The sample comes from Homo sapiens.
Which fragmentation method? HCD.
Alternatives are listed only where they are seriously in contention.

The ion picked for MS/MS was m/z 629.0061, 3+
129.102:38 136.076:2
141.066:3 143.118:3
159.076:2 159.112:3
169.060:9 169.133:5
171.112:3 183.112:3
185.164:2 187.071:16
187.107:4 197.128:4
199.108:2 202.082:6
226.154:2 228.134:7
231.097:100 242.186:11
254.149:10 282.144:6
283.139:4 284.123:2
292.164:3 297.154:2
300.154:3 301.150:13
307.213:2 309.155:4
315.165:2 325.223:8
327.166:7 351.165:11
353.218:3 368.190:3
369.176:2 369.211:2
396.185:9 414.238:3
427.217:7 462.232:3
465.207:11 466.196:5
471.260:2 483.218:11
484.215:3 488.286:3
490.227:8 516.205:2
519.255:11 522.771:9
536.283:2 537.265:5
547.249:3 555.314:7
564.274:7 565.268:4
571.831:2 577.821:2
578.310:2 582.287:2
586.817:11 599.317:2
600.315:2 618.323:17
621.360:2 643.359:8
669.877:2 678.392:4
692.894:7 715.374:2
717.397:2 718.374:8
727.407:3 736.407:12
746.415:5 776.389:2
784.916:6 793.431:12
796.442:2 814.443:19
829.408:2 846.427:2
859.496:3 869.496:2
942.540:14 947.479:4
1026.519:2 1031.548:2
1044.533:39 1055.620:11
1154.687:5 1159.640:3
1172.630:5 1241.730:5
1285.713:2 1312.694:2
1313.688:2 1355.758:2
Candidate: EGLNSVIKPTQYKPVPD (high)
Mods: none
Elemental formula: C85H137N21O27
Calculated mass: 1883.9993 Da
Precursor mass error: -1.5 ppm
Intensity explained: 65%
Protein match: Tropomodulin-1 (TMOD1, P28289)
Protein positions: 159-175
Taxon: Homo sapiens
Observed mass: 1883.996 Da
Peaks accounted for: y2 (231.097), y4 (427.217), y5 (555.314), y6 (718.374), y7 (846.427), y8 (947.479), y9 (1044.533), y9 2+ (522.771), y10 (1172.630), y10 2+ (586.817), y11 (1285.713), y11 2+ (643.359), y12 2+ (692.894), y13 2+ (736.407), y14 2+ (793.431), b2 (187.071), b3 (300.154), y7-NH3 (829.408), y9-H2O (1026.519), y10-NH3 2+ (578.310), y13-H2O 2+ (727.407), y14-NH3 2+ (784.916), b2-H2O (169.060), b3-H2O (282.144), b4-H2O (396.185), b5-H2O (483.218), b6-H2O (582.287), b12-H2O (1312.694), a2 (159.076), int. GL-CO (143.118), int. SV-CO (159.112), int. PV-CO (169.133), int. GL (171.112), int. SV (187.107), int. PV (197.128), int. PT (199.108), int. NS (202.082), int. KP (226.154), int. LN (228.134), int. IK (242.186), int. NSV-H2O (283.139), int. YK (292.164), int. LNS-H2O (297.154), int. NSV (301.150), int. PTQ-H2O (309.155), int. LNS (315.165), int. KPV (325.223), int. PTQ (327.166), int. YKPV (488.286), int. PTQY (490.227), int. PTQYK (618.323), int. PTQYKP (715.374), imm(Y) (136.076), b12-H2O 13C (1313.688)